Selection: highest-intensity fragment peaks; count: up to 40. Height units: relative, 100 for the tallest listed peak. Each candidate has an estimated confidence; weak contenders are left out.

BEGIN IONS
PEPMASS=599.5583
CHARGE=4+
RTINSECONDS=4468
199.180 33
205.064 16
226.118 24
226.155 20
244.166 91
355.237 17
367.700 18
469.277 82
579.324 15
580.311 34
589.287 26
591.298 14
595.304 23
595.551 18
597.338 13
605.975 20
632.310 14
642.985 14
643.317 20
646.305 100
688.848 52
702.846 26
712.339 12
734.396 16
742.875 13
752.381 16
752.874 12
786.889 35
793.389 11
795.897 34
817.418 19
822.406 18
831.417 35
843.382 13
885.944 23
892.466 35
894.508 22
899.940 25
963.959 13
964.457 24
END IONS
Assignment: LLQLPNMTVENIVSAHQPQPK, carrying a calcium ion in place of two protons (+37.947 Da) at an undetermined site
Posterior probability: 0.40
Fragment annotation: 244.166 -> y2 | 469.277 -> y4 | 892.466 -> y8 | 580.311 -> y5-17 | 199.180 -> a2 | 899.940 -> b16(2+) | 964.457 -> y17(2+) | 226.118 -> int QP | 595.304 -> p-17(4+) | 643.317 -> y17(3+) | 226.155 -> y2-18 | 367.700 -> y6(2+) | 595.551 -> p-17(4+) iso1 | 355.237 -> b3 | 734.396 -> y6 | 742.875 -> y13(2+) | 597.338 -> y5 | 793.389 -> y14(2+)

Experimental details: Sample from Mus musculus. Sample conditions: strain: NRAS-mutated mouse melanoma cells; material: cultured melanoma cells; medium: HAM F-12 with 10% fetal bovine serum; extract: anti-ARAF immunoprecipitation, on-bead tryptic digest. Proteins were cut into peptides with trypsin. Spectra were recorded on Q Exactive HF-X using HCD fragmentation.